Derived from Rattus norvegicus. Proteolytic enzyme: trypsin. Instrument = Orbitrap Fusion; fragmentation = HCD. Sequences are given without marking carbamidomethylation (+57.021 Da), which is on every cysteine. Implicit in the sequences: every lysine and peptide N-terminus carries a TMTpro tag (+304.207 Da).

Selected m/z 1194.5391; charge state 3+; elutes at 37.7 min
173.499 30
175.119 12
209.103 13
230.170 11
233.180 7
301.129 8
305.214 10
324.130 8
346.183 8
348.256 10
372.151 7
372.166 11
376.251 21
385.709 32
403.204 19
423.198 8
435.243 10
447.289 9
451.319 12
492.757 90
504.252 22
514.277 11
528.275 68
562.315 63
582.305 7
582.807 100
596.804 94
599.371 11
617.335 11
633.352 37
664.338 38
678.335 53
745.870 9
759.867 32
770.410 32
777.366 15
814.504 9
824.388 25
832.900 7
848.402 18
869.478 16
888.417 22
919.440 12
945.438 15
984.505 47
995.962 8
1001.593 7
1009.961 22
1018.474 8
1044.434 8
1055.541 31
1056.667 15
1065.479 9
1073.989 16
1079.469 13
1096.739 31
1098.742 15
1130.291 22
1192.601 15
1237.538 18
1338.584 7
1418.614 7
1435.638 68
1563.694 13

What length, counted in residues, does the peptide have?
Residues: 30.

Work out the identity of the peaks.
175.119 -> y1 +R, 346.183 -> y3 +GN, 403.204 -> y4 +G, 504.252 -> y5 +T, 617.335 -> y6 +I, 777.366 -> y7 +C, 848.402 -> y8 +A, 919.440 -> y9 +A, 1079.469 -> y10 +C, 1237.538 -> y12 +GT, 1338.584 -> y13 +T, 1435.638 -> y14 +P, 1563.694 -> y15 +Q, 376.251 -> b1 +A, 447.289 -> b2 +A, 562.315 -> b3 +D, 633.352 -> b4 +A, 770.410 -> b5 +H, 385.709 -> b5++, 869.478 -> b6 +V, 435.243 -> b6++, 984.505 -> b7 +D, 492.757 -> b7++, 1055.541 -> b8 +A, 528.275 -> b8++, 1192.601 -> b9 +H, 596.804 -> b9++, 678.335 -> b10++ +Y, 759.867 -> b11++ +Y, 824.388 -> b12++ +E, 888.417 -> b13++ +Q, 945.438 -> b14++ +N, 1009.961 -> b15++ +E, 1073.989 -> b16++ +Q, 1418.614 -> y14-NH3, 1065.479 -> b16-NH3++, 348.256 -> a1, 209.103 -> internal AH, 301.129 -> internal HY, 324.130 -> internal DAH, 372.151 -> internal EQN, 372.166 -> internal AHY, 423.198 -> internal DAHV, 305.214 -> cleaved tag

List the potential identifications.
AADAHVDAHYYEQNEQPTGTCAACITGGNR, 0.99

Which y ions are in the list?
y1, y3, y4, y5, y6, y7, y8, y9, y10, y12, y13, y14 and y15.

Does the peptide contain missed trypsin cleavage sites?
No missed sites.